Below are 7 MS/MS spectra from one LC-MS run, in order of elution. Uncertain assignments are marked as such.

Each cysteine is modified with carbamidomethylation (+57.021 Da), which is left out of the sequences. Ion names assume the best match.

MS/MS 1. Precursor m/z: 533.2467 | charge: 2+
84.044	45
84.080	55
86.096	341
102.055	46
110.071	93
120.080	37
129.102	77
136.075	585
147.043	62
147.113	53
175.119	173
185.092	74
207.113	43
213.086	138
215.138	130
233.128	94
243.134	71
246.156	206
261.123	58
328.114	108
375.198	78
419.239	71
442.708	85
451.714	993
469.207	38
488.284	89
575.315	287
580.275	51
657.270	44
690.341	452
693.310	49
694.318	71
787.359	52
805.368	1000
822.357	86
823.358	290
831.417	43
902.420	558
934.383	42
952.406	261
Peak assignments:
* 175.119 = y1 +R
* 246.156 = y2 +A
* 375.198 = y3 +E
* 488.284 = y4 +L
* 575.315 = y5 +S
* 690.341 = y6 +D
* 805.368 = y7 +D
* 902.420 = y8 +P
* 451.714 = y8++
* 261.123 = b2 +YP
* 787.359 = y7-H2O
* 442.708 = y8-H2O++
* 233.128 = a2
* 185.092 = internal PD-CO
* 213.086 = internal PD
* 215.138 = internal LE-CO
* 243.134 = internal LE
* 328.114 = internal PDD
* 657.270 = internal PDDSLE
* 84.044 = Imm-E-H2O
* 86.096 = Imm-L/I
* 102.055 = Imm-E
* 136.075 = Imm-Y
Suggested sequence: YPDDSLEAR
Estimated confidence: 0.99

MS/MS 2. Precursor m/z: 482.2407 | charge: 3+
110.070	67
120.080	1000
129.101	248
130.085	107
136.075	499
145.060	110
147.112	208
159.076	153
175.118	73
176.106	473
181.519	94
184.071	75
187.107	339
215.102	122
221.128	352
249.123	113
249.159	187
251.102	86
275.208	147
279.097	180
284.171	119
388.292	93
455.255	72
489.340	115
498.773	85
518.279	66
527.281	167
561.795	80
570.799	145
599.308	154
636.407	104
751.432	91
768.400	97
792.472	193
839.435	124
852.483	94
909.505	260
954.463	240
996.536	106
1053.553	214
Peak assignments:
* 147.112 = y1 +K
* 284.171 = y2 +H
* 768.400 = y6
* 839.435 = y7 +A
* 954.463 = y8 +D
* 129.101 = y1-H2O
* 130.085 = y1-NH3
* 249.159 = a2
* 110.070 = Imm-H
* 136.075 = Imm-Y
Suggested sequence: IYDVDANEQLHK
Estimated confidence: 0.90

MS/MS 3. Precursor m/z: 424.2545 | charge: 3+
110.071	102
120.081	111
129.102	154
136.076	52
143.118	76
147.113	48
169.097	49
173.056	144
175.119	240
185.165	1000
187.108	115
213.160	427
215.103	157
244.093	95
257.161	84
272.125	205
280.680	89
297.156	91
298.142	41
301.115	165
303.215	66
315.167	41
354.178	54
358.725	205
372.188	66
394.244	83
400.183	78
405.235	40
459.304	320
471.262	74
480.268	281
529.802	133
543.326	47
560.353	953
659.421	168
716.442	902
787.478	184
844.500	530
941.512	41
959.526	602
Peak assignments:
* 147.113 = y1 +K
* 560.353 = y4 +KRE
* 280.680 = y4++
* 529.802 = y10++
* 213.160 = b2 +VL
* 129.102 = y1-H2O
* 543.326 = y4-NH3
* 185.165 = a2
Suggested sequence: VLSAAAPTKREK
Estimated confidence: 0.80

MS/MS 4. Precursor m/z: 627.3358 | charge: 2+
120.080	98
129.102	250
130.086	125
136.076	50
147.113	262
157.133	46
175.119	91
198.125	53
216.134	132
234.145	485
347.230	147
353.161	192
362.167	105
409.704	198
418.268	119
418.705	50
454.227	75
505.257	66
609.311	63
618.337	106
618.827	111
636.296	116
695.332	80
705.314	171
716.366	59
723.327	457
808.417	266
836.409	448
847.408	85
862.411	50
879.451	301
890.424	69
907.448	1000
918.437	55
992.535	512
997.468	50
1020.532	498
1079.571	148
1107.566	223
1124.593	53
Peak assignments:
* 147.113 = y1 +K
* 234.145 = y2 +S
* 347.230 = y3 +L
* 418.268 = y4 +A
* 505.257 = b4
* 636.296 = b5 +M
* 723.327 = b6 +S
* 362.167 = b6++
* 836.409 = b7 +I
* 418.705 = b7++
* 907.448 = b8 +A
* 454.227 = b8++
* 1020.532 = b9 +L
* 1107.566 = b10 +S
* 129.102 = y1-H2O
* 130.086 = y1-NH3
* 216.134 = y2-H2O
* 705.314 = b6-H2O
* 353.161 = b6-H2O++
* 409.704 = b7-H2O++
* 890.424 = b8-NH3
* 695.332 = a6
* 808.417 = a7
* 879.451 = a8
* 992.535 = a9
* 1079.571 = a10
* 618.337 = precursor-H2O++
* 618.827 = precursor-NH3++
* 136.076 = Imm-Y
Suggested sequence: RAYNMSIALSK
Estimated confidence: 0.99

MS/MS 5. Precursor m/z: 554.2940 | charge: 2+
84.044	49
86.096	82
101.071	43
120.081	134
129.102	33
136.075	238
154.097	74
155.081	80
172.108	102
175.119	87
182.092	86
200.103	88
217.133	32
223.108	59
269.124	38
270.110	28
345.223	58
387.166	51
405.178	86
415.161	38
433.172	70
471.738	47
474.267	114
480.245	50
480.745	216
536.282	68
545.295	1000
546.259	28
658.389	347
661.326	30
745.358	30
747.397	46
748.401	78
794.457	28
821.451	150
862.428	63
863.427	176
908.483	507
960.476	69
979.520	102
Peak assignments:
* 175.119 = y1 +R
* 345.223 = y3 +VA
* 474.267 = y4 +E
* 658.389 = y6 +LA
* 821.451 = y7 +Y
* 908.483 = y8 +S
* 979.520 = y9 +A
* 200.103 = b2 +QA
* 862.428 = b8
* 182.092 = b2-H2O
* 269.124 = b3-H2O
* 270.110 = b3-NH3
* 433.172 = b4-NH3
* 546.259 = b5-NH3
* 745.358 = b7-H2O
* 101.071 = a1
* 172.108 = a2
* 84.044 = Imm-E-H2O
* 86.096 = Imm-L/I
* 136.075 = Imm-Y
Suggested sequence: QASYLAEVAR
Estimated confidence: 0.99

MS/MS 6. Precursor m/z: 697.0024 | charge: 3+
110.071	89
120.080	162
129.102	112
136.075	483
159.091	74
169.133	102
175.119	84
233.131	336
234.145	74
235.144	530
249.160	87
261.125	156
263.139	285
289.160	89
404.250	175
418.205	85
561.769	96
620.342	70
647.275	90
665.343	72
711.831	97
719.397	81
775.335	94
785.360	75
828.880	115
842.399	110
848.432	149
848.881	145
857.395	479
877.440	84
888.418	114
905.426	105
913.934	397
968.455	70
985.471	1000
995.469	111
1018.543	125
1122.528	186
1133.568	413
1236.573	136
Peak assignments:
* 175.119 = y1 +R
* 289.160 = y2 +N
* 418.205 = y3 +E
* 647.275 = y5 +ND
* 775.335 = y6 +Q
* 888.418 = y7 +L
* 985.471 = y8 +P
* 1122.528 = y9 +H
* 561.769 = y9++
* 1236.573 = y10 +N
* 711.831 = y11++ +W
* 785.360 = y12++ +F
* 828.880 = y13++ +S
* 857.395 = y14++ +G
* 913.934 = y15++ +I
* 995.469 = y16++ +Y
* 263.139 = b2 +VY
* 848.881 = y14-NH3++
* 905.426 = y15-NH3++
* 235.144 = a2
* 110.071 = Imm-H
* 120.080 = Imm-F
* 136.075 = Imm-Y
* 159.091 = Imm-W
Suggested sequence: VYIGSFWNHPLQNDENR
Estimated confidence: 0.99

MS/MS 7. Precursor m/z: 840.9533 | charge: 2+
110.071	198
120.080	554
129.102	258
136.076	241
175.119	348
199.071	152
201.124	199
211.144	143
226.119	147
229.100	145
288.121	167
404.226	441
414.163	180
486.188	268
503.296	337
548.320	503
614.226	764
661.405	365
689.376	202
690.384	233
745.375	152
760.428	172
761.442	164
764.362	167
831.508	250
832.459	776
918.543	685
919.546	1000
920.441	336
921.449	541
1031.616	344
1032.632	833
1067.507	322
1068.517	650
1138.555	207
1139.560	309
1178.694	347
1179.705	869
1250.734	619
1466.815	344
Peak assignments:
* 175.119 = y1 +R
* 548.320 = y4 +PYL
* 661.405 = y5 +L
* 831.508 = y7 +AV
* 918.543 = y8 +S
* 1031.616 = y9 +L
* 1178.694 = y10 +F
* 199.071 = b2-NH3
* 414.163 = b4-H2O
* 486.188 = b5-NH3
* 288.121 = internal SEA
* 120.080 = Imm-F
* 136.076 = Imm-Y
Suggested sequence: QSSEAFLSAVLPYLR
Estimated confidence: 0.99

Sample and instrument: Source species: Toxoplasma gondii ME49. Conditions of this sample: strain: ME49; extract: in-gel tryptic digest. Enzymatic digestion was performed using trypsin. Note that the instrument was Orbitrap Eclipse.